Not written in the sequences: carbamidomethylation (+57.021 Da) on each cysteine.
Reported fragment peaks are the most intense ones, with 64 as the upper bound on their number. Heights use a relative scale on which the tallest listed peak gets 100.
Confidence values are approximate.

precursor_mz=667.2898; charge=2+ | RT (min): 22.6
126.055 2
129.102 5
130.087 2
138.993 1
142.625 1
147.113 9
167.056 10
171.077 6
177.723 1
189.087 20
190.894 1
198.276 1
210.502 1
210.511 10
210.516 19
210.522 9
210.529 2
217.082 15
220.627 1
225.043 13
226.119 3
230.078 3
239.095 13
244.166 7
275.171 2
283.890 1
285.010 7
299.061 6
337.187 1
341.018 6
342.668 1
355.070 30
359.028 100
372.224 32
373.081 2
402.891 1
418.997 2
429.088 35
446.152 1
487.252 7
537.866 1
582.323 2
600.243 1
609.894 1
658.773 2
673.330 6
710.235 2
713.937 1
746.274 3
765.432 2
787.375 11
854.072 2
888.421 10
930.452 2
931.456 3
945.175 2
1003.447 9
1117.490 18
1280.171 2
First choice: SENDTNWDPQK
Probability: 99%
Mods: none; Formula: C55H80N16O23; Monoisotopic mass: 1332.5582 Da; Precursor mass error: +5.1 ppm; Explained intensity: 32%; Cleavages seen: 9 of 10; From protein: Zinc finger protein 644 (ZNF644, Q9H582); Taxon: Homo sapiens; Measured neutral mass: 1332.565 Da
What each peak is: y1 (147.113); y2 (275.171); y3 (372.224); y4 (487.252); y5 (673.330); y6 (787.375); y7 (888.421); y8 (1003.447); y9 (1117.490); b2 (217.082); b4 (446.152); y1-H2O (129.102); y1-NH3 (130.087); a2 (189.087); p-NH3^2+ (658.773)

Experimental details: Sample: Homo sapiens. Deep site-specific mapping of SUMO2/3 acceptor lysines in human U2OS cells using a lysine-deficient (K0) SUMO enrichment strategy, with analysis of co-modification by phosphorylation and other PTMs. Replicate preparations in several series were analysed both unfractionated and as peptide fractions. Experimental condition: strain: U2OS; material: cells; method: Q Exactive HF; fraction: F0. Proteolysis: trypsin. The peptide ions were fragmented by HCD.